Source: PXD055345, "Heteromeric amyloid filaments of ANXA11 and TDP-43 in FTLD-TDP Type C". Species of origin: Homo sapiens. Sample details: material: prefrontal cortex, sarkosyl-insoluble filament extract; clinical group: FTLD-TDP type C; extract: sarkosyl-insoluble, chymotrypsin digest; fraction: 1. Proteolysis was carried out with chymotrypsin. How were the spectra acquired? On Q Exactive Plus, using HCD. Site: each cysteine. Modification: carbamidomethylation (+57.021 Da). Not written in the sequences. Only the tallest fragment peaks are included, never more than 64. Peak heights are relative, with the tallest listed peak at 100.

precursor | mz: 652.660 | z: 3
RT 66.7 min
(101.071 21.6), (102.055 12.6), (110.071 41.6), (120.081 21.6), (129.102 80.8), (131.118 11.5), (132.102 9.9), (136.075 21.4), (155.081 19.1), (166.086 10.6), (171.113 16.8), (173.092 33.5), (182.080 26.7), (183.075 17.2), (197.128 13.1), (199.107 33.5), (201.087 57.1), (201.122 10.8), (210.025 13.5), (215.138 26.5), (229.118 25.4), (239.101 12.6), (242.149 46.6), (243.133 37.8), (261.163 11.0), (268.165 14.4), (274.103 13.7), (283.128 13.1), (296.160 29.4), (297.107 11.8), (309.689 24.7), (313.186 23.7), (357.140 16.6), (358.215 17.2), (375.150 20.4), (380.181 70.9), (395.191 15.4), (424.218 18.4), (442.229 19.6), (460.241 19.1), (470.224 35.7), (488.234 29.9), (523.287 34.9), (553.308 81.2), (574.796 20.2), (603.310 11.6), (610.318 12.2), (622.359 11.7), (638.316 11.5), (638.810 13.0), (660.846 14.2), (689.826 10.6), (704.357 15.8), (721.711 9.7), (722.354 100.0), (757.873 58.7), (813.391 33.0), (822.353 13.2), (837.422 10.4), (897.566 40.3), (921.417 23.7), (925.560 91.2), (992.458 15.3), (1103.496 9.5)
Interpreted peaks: Imm-Q = 101.07 | a1 = 102.06 | Imm-H = 110.07 | Imm-Y = 136.08 | a2 = 173.09 | y1 = 182.08 | b2-H2O = 183.08 | b2 = 201.09 | y2 = 239.10 | b3-H2O = 296.16 | ALQ internal = 313.19 | y4 = 395.19 | b4-H2O = 424.22 | b4 = 442.23 | y5 = 523.29 | b6 = 610.32 | y6 = 622.36 | y11++ = 638.32 | y13++ = 722.35 | y14++ = 757.87 | y15-NH3++ = 813.39
Assignment: EALQAPACHENLVKVGGY, secure, 99%
Formula: C85H134N24O27S
Monoisotopic mass: 1954.9571 Da
Bond coverage: 10 of 17
Protein match: AP-2 complex subunit alpha-2 (AP2A2, O94973)
Position in protein: 484-501
Taxon: Homo sapiens
Measured neutral mass: 1954.958 Da
Order taken from the database: E1-A2, L3-Q4, C8-L12, V15-G16